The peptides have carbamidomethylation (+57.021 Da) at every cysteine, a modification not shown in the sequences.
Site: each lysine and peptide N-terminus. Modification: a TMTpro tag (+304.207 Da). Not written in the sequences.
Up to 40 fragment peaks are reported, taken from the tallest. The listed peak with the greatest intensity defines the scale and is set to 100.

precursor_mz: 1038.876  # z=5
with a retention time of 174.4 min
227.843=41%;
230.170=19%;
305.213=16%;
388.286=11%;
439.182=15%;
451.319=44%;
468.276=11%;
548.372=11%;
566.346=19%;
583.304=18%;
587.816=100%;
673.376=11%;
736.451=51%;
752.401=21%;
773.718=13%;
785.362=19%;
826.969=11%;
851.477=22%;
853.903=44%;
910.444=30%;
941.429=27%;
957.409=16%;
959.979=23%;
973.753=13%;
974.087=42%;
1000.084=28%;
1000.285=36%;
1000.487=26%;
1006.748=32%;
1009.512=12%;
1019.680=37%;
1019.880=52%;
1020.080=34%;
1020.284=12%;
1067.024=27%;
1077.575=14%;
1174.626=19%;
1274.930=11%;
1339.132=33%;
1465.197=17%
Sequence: YDSDGDKSDDLVVDVSNEDPAT[Phospho]PRVS[Phospho]PAHS[Phospho]PPENGLDK
How sure: tentative, 60%
Not ruled out: something unlisted [tentative, 40%]
What each peak is: 451.319: y1, 566.346: y2, 736.451: y4, 468.276: b1, 583.304: b2, 785.362: b4, 957.409: b6, 853.903: b10^2, 910.444: b11^2, 959.979: b12^2, 1009.512: b13^2, 1067.024: b14^2, 1339.132: b19^2, 305.213: intact tag

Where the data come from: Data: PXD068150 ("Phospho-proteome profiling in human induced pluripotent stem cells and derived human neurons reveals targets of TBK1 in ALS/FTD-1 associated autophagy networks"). The sample was taken from Homo sapiens. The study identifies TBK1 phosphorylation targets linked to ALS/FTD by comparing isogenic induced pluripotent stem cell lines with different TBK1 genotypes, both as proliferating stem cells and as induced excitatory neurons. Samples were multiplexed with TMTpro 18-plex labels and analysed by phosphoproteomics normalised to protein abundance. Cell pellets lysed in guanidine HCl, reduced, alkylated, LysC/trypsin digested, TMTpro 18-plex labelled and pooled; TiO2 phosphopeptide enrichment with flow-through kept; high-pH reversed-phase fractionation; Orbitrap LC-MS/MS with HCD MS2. The sample: method: TMTpro 18-plex, Orbitrap HCD MS2. Peptides were generated by digestion with trypsin. Spectra were acquired by HCD fragmentation.